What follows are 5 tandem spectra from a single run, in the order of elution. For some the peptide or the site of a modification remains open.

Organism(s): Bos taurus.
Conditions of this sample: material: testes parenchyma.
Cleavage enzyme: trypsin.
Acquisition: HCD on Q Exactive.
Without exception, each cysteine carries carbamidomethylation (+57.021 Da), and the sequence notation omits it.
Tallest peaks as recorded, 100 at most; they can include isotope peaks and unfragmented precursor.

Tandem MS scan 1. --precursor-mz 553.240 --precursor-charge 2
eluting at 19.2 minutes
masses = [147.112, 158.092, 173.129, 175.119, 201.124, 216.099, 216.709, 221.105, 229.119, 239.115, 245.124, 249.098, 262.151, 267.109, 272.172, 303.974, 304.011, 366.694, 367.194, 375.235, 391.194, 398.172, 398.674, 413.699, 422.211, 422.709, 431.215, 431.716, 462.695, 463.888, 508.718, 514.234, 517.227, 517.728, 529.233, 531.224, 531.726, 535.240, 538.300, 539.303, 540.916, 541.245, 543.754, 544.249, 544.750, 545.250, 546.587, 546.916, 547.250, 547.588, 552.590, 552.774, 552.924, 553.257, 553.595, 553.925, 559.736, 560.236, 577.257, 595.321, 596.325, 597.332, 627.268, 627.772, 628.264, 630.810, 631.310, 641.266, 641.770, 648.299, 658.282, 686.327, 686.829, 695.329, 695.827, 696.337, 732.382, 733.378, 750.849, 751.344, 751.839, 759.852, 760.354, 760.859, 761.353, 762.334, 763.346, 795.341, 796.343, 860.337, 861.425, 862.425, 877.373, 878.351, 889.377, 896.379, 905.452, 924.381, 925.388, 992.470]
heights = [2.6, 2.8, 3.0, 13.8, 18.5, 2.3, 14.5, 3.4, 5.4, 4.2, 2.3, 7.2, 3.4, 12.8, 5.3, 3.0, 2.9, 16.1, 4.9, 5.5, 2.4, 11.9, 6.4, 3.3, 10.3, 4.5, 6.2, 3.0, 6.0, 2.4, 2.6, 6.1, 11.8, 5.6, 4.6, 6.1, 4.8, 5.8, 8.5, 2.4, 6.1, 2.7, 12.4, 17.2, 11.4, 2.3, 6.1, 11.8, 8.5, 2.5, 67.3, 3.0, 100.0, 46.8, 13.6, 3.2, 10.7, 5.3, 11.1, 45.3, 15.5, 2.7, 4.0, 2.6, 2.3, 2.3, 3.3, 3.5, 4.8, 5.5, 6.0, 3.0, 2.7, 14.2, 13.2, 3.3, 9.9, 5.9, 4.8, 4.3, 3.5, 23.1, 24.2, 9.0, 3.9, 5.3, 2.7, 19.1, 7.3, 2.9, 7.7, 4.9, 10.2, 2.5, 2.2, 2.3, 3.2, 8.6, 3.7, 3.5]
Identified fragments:
m/z 175.119: y1 +R
m/z 391.194: y3 +SE
m/z 577.257: y5 +GE
m/z 648.299: y6 +A
m/z 762.334: y7 +N
m/z 877.373: y8 +D
m/z 229.119: b2 +DL
m/z 529.233: b5 +DNA
m/z 158.092: y1-NH3
m/z 860.337: y8-NH3
m/z 201.124: a2
Peptide candidates:
* DLDNAGESER, highly likely
Calculated monoisotopic mass: 1104.4683 Da; Share of listed intensity explained: 9%

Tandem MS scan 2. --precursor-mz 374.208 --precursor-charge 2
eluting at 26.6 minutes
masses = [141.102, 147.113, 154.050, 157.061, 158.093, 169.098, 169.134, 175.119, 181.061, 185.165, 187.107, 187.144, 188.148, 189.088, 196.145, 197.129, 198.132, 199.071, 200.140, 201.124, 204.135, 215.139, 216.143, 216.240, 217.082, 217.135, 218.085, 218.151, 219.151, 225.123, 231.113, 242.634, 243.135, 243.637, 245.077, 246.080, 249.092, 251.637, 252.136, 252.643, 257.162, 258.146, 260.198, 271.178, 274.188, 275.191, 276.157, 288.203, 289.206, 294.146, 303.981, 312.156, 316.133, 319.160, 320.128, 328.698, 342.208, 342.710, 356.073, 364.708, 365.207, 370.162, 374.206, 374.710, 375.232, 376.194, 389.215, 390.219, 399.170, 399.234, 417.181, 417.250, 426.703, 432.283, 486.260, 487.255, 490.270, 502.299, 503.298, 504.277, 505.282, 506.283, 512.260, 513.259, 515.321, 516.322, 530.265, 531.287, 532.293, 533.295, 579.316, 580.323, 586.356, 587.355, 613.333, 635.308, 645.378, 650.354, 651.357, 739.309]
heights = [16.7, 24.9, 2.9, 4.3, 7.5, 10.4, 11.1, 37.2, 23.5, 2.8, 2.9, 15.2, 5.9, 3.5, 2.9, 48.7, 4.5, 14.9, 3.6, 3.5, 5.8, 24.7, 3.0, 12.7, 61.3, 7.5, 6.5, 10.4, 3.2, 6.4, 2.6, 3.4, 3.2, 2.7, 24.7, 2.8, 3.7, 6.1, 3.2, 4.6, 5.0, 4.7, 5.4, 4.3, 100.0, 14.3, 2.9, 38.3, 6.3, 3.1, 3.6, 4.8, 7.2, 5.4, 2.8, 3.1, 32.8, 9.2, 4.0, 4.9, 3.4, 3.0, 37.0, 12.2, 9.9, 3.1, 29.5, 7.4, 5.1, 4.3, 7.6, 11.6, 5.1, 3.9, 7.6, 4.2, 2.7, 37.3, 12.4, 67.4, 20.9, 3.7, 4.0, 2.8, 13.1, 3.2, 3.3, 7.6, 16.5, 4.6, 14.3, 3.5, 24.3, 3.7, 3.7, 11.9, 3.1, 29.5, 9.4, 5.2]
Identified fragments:
m/z 147.113: y1 +K
m/z 260.198: y2 +L
m/z 417.181: b4
m/z 251.637: y5-NH3++
m/z 399.170: b4-H2O
m/z 201.124: a2
m/z 374.206: parent++
m/z 252.136: y5-NH3++ iso1
m/z 374.710: parent++ iso1
Peptide candidates:
* EVMGALK, about even

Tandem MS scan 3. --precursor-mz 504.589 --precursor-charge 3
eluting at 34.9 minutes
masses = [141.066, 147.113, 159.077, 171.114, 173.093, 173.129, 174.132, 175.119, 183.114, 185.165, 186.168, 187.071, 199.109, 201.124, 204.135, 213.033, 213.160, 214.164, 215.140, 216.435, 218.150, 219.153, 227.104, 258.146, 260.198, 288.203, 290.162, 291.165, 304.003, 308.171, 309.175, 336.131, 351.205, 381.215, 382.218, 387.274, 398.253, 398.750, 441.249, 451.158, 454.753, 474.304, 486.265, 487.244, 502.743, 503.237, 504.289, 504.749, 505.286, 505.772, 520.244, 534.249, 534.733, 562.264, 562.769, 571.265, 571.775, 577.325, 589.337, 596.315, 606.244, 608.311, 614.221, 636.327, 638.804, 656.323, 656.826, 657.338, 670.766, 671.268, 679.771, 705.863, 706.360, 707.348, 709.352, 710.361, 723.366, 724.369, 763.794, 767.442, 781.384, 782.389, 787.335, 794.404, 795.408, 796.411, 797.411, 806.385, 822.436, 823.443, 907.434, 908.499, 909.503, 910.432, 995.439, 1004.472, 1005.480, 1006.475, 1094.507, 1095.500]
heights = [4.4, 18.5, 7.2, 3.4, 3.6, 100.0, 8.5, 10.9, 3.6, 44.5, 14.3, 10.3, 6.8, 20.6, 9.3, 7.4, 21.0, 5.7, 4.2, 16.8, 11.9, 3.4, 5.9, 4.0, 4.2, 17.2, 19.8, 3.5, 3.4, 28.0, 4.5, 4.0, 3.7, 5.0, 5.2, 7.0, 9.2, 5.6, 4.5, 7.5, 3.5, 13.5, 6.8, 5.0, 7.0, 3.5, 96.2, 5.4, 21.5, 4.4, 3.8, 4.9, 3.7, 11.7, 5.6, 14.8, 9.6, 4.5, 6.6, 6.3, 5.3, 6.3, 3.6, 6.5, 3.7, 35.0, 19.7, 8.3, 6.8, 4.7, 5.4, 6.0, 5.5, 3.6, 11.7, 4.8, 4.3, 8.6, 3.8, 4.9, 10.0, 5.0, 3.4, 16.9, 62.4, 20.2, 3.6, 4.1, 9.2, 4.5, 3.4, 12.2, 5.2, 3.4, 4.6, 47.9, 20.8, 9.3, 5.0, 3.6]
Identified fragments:
m/z 147.113: y1 +K
m/z 218.150: y2 +A
m/z 806.385: y7
m/z 907.434: y8 +T
m/z 1004.472: y9 +P
m/z 502.743: y9++
m/z 571.265: y10++ +H
m/z 656.323: y12++ +GI
m/z 705.863: y13++ +V
m/z 201.124: b2 +TV
m/z 258.146: b3 +G
m/z 562.264: y10-H2O++
m/z 183.114: b2-H2O
m/z 638.804: b12-H2O++
m/z 173.129: a2
m/z 308.171: GIH internal
m/z 174.132: a2 iso1
m/z 219.153: y2 iso1
m/z 309.175: GIH internal iso1
m/z 562.769: y10-H2O++ iso1
m/z 656.826: y12++ iso1
m/z 706.360: y13++ iso1
m/z 1005.480: y9 iso1
m/z 1006.475: y9 iso2
Peptide candidates:
* TVGIHPTCAEEVAK, almost certain
Calculated monoisotopic mass: 1510.7450 Da; Share of listed intensity explained: 35%

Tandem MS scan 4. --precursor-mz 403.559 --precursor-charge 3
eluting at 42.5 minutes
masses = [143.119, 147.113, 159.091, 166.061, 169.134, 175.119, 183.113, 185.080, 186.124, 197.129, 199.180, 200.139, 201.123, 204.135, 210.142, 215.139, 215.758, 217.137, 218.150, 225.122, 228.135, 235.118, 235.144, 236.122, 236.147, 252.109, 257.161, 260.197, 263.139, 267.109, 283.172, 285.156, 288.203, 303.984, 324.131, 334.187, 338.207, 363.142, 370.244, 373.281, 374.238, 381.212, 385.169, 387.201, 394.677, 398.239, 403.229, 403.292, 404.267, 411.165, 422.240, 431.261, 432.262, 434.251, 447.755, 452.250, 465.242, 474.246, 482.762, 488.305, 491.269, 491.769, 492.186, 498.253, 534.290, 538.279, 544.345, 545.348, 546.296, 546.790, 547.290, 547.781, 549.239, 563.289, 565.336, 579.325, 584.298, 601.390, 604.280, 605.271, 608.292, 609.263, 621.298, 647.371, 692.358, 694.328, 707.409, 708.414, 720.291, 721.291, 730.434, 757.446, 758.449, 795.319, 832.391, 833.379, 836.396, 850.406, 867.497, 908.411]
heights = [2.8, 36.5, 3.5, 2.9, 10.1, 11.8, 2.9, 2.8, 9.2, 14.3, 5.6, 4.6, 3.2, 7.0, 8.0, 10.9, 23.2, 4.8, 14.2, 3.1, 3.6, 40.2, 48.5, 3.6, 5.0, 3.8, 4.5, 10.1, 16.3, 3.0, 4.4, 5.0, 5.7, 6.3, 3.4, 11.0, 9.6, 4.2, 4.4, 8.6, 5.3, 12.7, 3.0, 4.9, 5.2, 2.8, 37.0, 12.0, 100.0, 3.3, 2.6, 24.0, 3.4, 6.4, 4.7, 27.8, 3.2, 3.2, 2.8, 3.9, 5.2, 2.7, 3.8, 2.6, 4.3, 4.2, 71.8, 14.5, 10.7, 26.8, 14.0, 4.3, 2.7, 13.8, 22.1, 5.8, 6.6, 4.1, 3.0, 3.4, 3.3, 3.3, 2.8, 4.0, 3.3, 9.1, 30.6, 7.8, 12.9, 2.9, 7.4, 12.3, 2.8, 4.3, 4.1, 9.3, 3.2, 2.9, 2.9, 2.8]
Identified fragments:
m/z 147.113: y1 +K
m/z 260.197: y2 +I
m/z 373.281: y3 +L
m/z 488.305: y4 +D
m/z 601.390: y5 +I
m/z 730.434: y6 +E
m/z 867.497: y7 +H
m/z 434.251: y7++
m/z 491.269: y8++ +N
m/z 228.135: b2 +VQ
m/z 836.396: b7
m/z 482.762: y8-NH3++
m/z 546.296: y9-H2O++
m/z 546.790: y9-NH3++
m/z 200.139: a2
m/z 491.769: y8++ iso1
Peptide candidates:
* VQNHEIDLIK, almost certain
Calculated monoisotopic mass: 1207.6561 Da; Share of listed intensity explained: 14%
Probable co-eluting peptide: VYLGGGLK [z=2] - b2 263.139, y4 374.238, y5 431.261, y6 544.345, b6 547.290, y7 707.409

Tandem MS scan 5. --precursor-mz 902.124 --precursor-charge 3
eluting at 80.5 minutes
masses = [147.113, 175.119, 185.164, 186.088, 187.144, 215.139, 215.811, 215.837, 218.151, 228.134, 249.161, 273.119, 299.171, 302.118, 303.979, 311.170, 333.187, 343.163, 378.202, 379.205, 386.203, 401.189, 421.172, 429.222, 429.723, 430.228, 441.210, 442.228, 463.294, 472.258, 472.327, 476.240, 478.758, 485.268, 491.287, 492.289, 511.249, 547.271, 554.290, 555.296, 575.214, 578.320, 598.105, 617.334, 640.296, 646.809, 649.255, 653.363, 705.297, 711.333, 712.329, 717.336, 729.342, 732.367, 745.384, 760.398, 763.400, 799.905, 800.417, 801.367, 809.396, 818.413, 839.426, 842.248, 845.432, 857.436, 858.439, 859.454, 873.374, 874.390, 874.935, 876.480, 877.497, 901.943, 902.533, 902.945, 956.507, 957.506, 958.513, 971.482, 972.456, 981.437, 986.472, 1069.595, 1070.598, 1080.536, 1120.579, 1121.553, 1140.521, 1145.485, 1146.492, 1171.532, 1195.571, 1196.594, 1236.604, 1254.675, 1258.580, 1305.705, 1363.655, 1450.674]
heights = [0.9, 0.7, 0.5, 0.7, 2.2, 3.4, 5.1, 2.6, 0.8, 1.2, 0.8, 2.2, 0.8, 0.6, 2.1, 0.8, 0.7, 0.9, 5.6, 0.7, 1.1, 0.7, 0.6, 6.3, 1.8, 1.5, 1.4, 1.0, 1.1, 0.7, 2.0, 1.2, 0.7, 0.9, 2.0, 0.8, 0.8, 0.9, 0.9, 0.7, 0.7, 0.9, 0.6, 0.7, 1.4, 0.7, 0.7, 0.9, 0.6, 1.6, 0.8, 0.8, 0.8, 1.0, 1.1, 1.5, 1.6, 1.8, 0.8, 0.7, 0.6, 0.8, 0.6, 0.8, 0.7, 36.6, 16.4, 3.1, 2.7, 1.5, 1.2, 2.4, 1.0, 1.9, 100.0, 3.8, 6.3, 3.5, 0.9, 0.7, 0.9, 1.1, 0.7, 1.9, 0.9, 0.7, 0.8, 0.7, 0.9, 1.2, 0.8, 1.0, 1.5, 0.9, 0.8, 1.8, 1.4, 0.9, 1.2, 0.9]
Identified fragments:
m/z 147.113: y1 +K
m/z 218.151: y2 +A
m/z 476.240: y4 +EE
m/z 547.271: y5 +A
m/z 857.436: y9
m/z 429.222: y9++
m/z 956.507: y10 +V
m/z 478.758: y10++
m/z 1069.595: y11 +L
m/z 1254.675: y13 +GQ
m/z 971.482: y20++
m/z 215.139: b2 +TI
m/z 378.202: b3 +Y
m/z 491.287: b4 +I
m/z 578.320: b5 +S
m/z 763.400: b7 +GQ
m/z 876.480: b8 +L
m/z 1080.536: b10 +GM[Oxidation]
m/z 1195.571: b11 +D
m/z 1363.655: b13 +PA
m/z 1450.674: b14 +S
m/z 839.426: y9-H2O
m/z 1236.604: y25-H2O++
m/z 617.334: b6-H2O
m/z 745.384: b7-H2O
m/z 859.454: b8-NH3
m/z 187.144: a2
m/z 463.294: a4
m/z 186.088: GQ internal
m/z 228.134: GVA internal
m/z 273.119: SGQ internal
m/z 299.171: GQL internal
m/z 311.170: VPGG internal
m/z 386.203: ISGQ internal
m/z 441.210: PASGQ internal
m/z 511.249: PGGVAE internal
m/z 554.290: PASGQL internal
m/z 379.205: b3 iso1
m/z 429.723: y9++ iso1
m/z 430.228: y9++ iso2
m/z 492.289: b4 iso1
m/z 858.439: y9 iso1
m/z 957.506: y10 iso1
m/z 958.513: y10 iso2
m/z 1070.598: y11 iso1
Peptide candidates:
* TIYISGQLGM[Oxidation]DPASGQLVPGGVAEEAK, almost certain
Calculated monoisotopic mass: 2703.3425 Da; Share of listed intensity explained: 43%